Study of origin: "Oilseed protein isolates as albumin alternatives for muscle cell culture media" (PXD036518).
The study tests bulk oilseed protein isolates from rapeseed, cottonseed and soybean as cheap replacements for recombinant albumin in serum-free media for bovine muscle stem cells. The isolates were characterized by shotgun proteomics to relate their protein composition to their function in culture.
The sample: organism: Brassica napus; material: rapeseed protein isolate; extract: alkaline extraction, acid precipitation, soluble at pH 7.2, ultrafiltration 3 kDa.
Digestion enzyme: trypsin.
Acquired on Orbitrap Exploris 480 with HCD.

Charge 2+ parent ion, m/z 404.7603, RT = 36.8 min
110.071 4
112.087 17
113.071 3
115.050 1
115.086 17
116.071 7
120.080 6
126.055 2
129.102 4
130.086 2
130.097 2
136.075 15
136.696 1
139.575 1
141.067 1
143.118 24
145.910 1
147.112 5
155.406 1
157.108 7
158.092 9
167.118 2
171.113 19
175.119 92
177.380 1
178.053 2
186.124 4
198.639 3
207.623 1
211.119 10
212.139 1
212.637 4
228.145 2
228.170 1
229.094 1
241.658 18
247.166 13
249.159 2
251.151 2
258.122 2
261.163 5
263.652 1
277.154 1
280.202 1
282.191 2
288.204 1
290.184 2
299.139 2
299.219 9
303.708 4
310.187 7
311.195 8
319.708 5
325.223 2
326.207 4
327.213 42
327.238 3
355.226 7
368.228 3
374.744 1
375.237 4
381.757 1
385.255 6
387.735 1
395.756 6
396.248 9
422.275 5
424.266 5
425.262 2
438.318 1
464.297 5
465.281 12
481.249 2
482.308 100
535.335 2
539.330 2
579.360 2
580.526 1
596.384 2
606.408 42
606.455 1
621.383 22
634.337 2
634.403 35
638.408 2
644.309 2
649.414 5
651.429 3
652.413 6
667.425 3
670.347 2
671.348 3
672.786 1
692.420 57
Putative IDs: {"VARPPLR": 0.50, "VARPPIR": 0.50}
Assigned peaks for the leading candidate: y4 = 482.31 | y1 = 175.12 | y6-NH3 = 692.42 | b3 = 327.21 | a6 = 606.41 | b6 = 634.40 | a2 = 143.12 | y5-NH3 = 621.38 | b2 = 171.11 | y4(2+) = 241.66 | Imm-R-NH3 = 112.09 | y4-NH3 = 465.28 | a3 = 299.22 | prec-NH3(2+) = 396.25 | y1-NH3 = 158.09 | y5-NH3(2+) = 311.20 | y6(2+) = 355.23 | b3-NH3 = 310.19 | y1-H2O = 157.11 | prec-H2O(2+) = 395.76 | y3 = 385.26 | y5(2+) = 319.71 | y4-H2O = 464.30 | b5(2+) = 261.16 | b4 = 424.27 | b4(2+) = 212.64 | y3-NH3 = 368.23 | AR internal = 228.15 | y5 = 638.41 | y2 = 288.20